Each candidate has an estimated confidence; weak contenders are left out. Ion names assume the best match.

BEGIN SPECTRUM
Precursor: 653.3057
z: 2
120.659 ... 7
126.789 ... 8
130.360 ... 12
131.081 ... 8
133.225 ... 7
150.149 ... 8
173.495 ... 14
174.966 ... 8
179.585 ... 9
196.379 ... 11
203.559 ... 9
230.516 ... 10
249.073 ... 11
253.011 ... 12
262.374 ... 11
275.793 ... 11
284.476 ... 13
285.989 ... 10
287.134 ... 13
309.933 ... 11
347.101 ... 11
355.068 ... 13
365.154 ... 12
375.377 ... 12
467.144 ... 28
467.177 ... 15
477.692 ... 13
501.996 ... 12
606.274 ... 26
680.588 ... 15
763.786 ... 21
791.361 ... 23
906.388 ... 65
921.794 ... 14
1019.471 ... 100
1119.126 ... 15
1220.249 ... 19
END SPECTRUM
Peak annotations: y7 = 791.361; y8 +D = 906.388; y9 +L = 1019.471; b3 +SAQ = 287.134; a2 = 131.081
Peptide matches:
#1 SAQLDANTESNR [90%]
PTMs: none
Molecular formula: C50H84N18O23
Monoisotopic mass: 1304.5957 Da
Bond coverage: 3 of 11
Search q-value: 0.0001

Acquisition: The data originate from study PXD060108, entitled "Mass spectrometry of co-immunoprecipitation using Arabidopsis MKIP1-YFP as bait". The sample originates from Arabidopsis thaliana. Experimental condition: strain: Col-0; extract: anti-YFP co-immunoprecipitate. The digest was prepared with trypsin. MS instrument: Q Exactive. Fragments with a clear isotope pattern were recalculated as singly charged ions.